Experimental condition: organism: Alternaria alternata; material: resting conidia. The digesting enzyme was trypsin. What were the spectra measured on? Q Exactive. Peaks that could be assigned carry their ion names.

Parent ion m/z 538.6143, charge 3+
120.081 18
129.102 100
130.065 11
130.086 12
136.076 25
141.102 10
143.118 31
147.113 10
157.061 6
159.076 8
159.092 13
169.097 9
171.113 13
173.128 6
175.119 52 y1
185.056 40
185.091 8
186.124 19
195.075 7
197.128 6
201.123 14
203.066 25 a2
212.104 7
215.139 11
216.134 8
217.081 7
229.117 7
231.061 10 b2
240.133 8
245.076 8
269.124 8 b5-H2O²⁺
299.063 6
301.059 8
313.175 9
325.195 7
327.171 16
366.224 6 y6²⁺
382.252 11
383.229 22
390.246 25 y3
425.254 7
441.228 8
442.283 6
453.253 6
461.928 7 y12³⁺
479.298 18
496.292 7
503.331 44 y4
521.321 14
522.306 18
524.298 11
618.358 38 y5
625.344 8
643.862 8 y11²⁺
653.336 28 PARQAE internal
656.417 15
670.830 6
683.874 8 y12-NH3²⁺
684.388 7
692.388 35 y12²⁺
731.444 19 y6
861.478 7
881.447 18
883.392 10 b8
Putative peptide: DDPARQAELDLSKR - 0.99
Chemical formula: C66H112N22O25; Theoretical neutral mass: 1612.8169 Da; Error: +2.6 ppm; Intensity explained: 33%; Bond coverage: 7 of 13; Protein match: SMP domain-containing protein (AA0117_g7295, A0A177DEP0); Residues: 152-165; Neutral mass: 1612.821 Da